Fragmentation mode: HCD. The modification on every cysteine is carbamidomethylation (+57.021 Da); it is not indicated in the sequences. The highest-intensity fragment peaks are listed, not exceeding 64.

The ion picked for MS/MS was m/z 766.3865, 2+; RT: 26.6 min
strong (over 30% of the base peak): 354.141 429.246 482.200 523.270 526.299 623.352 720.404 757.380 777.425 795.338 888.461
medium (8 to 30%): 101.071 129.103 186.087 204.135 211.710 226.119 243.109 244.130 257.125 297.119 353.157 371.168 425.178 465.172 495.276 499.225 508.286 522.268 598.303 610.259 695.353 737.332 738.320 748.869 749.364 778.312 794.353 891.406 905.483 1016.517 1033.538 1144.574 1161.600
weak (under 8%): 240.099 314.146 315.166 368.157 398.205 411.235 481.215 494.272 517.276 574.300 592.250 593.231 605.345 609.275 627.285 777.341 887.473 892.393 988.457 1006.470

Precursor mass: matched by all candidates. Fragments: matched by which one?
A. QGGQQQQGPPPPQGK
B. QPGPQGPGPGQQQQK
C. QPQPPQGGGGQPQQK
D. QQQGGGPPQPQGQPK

(A)
Match counts for b and y ions: 16 for A, 1 for B, 1 for C and 6 for D.

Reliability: 99%
Marked peaks: {"a1": 101.071, "y1-H2O": 129.103, "b2": 186.087, "y2": 204.135, "internal PQ": 226.119, "b3": 243.109, "internal QQ": 257.125, "internal GQQ": 314.146, "y3-NH3": 315.166, "b4-H2O": 353.157, "b4-NH3": 354.141, "b4": 371.168, "y4-H2O": 411.235, "y4": 429.246, "b5-H2O": 481.215, "b5-NH3": 482.200, "b5": 499.225, "y10++": 517.276, "y5": 526.299, "internal PPPPQG": 574.300, "b6-H2O": 609.275, "b6-NH3": 610.259, "y6": 623.352, "b6": 627.285, "y7": 720.404, "b7-H2O": 737.332, "b7-NH3": 738.320, "parent-H2O++": 757.380, "y8": 777.425, "b8-H2O": 794.353, "b8-NH3": 795.338, "y9-NH3": 888.461, "b9-H2O": 891.406, "b9-NH3": 892.393, "y9": 905.483, "b10-H2O": 988.457, "b10": 1006.470, "y10-NH3": 1016.517, "y10": 1033.538, "y11-NH3": 1144.574, "y11": 1161.600}